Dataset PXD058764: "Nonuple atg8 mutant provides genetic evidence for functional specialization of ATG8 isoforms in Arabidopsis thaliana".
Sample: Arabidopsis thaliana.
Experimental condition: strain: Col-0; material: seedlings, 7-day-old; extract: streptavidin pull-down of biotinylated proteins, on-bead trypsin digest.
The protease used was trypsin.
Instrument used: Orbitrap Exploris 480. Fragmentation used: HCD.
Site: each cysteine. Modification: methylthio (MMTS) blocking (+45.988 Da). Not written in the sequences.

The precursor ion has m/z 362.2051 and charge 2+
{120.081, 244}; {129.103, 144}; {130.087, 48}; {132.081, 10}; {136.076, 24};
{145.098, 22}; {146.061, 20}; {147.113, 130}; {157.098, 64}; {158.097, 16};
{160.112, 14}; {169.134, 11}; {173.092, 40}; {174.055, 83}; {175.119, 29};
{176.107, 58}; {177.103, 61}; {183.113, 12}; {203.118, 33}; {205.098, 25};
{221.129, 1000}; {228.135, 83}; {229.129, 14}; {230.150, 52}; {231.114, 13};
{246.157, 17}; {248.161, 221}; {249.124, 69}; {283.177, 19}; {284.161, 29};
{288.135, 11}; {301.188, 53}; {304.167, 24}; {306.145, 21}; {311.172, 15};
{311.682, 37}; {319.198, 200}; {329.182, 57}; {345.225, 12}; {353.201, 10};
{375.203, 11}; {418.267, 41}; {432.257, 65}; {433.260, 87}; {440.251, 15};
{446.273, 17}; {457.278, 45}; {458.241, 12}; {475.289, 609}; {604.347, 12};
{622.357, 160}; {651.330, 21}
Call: TFGVATK (confidence 0.99)
Explained intensity: 85%
From protein: Phragmoplastin DRP1C (DRP1C, Q8LF21)
Position in protein: 207-213
Precursor neutral mass: 722.396 Da
Order not fixed by the main ion series: none
What each peak is: y1 at 147.113, y2 at 248.161, y3 at 319.198, y4 at 418.267, y5 at 475.289, y6 at 622.357, y6(2+) at 311.682, b2 at 249.124, b3 at 306.145, y1-18 at 129.103, y1-17 at 130.087, y2-18 at 230.150, y3-18 at 301.188, y5-18 at 457.278, y6-18 at 604.347, b2-18 at 231.114, b3-18 at 288.135, b5-18 at 458.241, a2 at 221.129, precursor-18(2+) at 353.201, int AT-28 at 145.098, int GV at 157.098, int AT at 173.092, int FG-28 at 177.103, int FG at 205.098, int GVA at 228.135, int FGV at 304.167, int GVAT at 329.182, int FGVA at 375.203, immonium F at 120.081